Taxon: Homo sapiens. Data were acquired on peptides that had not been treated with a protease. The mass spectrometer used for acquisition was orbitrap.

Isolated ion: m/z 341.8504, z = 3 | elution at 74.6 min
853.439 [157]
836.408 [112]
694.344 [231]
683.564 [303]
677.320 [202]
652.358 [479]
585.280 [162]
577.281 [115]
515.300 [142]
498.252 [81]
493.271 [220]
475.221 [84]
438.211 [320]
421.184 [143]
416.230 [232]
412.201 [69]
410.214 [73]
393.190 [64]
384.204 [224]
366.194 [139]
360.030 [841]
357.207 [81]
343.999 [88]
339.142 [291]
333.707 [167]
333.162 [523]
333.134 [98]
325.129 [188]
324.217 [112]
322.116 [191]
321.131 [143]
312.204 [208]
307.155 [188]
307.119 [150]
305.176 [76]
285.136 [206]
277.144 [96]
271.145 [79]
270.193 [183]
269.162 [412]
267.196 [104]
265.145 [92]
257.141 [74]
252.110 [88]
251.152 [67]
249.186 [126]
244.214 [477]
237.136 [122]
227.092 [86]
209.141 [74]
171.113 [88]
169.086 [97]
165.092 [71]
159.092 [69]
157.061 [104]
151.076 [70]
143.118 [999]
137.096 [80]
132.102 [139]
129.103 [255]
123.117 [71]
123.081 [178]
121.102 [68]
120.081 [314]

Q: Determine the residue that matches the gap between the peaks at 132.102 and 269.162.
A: The two peaks differ by 137.060; this matches histidine (H), residue mass 137.059.

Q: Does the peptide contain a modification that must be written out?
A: No modification to report.

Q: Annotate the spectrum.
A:
  120.081 immonium F
  132.102 y1
  143.118 a2
  171.113 b2
  251.152 y2-H2O
  269.162 y2
  321.131 int(SNH-H2O)
  339.142 int(SNH)
  384.204 int(HVF)
  416.230 y3
  438.211 b8-NH3^2
  515.300 y4
  652.358 y5
  836.408 y7-NH3
  853.439 y7

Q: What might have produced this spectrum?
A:
* AVSNHVFHL	99%

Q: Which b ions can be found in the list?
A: b2.